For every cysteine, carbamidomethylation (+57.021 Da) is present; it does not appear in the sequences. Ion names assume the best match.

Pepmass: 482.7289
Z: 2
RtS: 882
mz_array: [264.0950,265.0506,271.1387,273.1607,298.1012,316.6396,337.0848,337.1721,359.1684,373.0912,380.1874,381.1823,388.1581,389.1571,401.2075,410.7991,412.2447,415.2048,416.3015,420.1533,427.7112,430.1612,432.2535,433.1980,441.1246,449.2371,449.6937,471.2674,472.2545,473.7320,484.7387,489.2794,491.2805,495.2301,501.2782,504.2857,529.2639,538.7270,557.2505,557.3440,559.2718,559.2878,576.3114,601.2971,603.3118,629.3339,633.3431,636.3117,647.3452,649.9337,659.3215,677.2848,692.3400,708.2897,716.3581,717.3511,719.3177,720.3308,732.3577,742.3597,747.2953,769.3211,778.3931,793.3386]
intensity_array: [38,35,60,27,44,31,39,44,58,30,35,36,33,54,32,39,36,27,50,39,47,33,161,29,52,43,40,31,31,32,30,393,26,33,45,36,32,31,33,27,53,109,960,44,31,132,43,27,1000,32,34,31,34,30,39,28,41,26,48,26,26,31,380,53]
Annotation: 432.2535 -> y4; 489.2794 -> y5 +G; 576.3114 -> y6 +S; 647.3452 -> y7 +A; 778.3931 -> y8 +M; 471.2674 -> y5-H2O; 472.2545 -> y5-NH3; 559.2878 -> y6-NH3; 629.3339 -> y7-H2O; 381.1823 -> y8-NH3 2+; 473.7320 -> prec-H2O 2+
Matches:
#1 GEMASGGVTR [near certain]
Chemical formula: C37H65N13O15S
Calculated mass: 963.4444 Da
Mass error: -1.2 ppm
Matched intensity: 62%
Bond coverage: 5 of 9
From protein: DNA mismatch repair protein MutL (mutL, B8H173)
Protein positions: 487-496
Order not shown by the fragments: G1-E2, G7-R10

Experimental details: The sample was obtained from Caulobacter vibrioides NA1000. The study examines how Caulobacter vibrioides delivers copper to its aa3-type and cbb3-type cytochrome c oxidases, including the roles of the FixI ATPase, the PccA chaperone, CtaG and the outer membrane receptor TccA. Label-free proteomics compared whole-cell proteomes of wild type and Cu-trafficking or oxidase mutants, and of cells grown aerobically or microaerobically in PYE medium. The sample: strain: NA1000; material: whole cells. Digestion protease: trypsin. What were the spectra measured on? timsTOF Pro.